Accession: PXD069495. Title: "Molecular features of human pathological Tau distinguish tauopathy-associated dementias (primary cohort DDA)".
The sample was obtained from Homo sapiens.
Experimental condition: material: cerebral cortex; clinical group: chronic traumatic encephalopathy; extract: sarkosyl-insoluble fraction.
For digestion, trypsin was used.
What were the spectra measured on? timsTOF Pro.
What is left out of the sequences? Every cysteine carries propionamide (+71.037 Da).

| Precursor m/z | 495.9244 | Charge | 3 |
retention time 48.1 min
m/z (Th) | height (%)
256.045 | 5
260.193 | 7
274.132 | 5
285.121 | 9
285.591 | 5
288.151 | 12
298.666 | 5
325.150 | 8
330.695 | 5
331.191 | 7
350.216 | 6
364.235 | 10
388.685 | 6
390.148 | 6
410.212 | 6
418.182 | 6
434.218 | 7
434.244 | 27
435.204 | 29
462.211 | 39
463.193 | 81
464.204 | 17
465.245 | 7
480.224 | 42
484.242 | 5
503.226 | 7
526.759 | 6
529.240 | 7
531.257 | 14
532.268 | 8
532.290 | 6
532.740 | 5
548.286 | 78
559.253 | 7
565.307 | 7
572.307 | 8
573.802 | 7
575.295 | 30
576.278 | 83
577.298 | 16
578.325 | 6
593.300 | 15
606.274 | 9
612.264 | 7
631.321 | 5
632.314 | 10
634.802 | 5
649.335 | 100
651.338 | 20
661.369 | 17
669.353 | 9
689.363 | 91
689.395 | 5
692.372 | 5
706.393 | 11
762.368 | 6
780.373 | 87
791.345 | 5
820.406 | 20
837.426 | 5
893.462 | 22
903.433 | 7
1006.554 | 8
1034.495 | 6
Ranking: {"QDVHLLMTNCIK": 0.99}
Theoretical neutral mass: 1484.7480 Da | Precursor error: +2.3 ppm | Bond coverage: 8 of 11 | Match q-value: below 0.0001 | Protein: AP-1 complex subunit gamma-1 (AP1G1, O43747) | Residues: 97-108 | Precursor neutral mass: 1484.751 Da | Order taken from the database: Q1-V3, I11-K12
Annotated peaks:
m/z 260.193: y2+
m/z 288.151: b5-H2O++
m/z 325.150: b3-H2O+
m/z 350.216: int(VHL)
m/z 364.235: int(HLL)
m/z 390.148: int(TNC)
m/z 410.212: b7-H2O++
m/z 434.244: y3+
m/z 462.211: b4-H2O+
m/z 463.193: b4-NH3+
m/z 465.245: int(DVHL)
m/z 480.224: b4+
m/z 503.226: int(TNCI)
m/z 526.759: b9++
m/z 531.257: y4-NH3+
m/z 548.286: y4+
m/z 565.307: a5+
m/z 572.307: y9++
m/z 575.295: b5-H2O+
m/z 576.278: b5-NH3+
m/z 593.300: b5+
m/z 631.321: y5-H2O+
m/z 632.314: y5-NH3+
m/z 649.335: y5+
m/z 689.363: b6-NH3+
m/z 706.393: b6+
m/z 762.368: y6-H2O+
m/z 780.373: y6+
m/z 820.406: b7-NH3+
m/z 837.426: b7+
m/z 893.462: y7+
m/z 1006.554: y8+
m/z 1034.495: b9-H2O+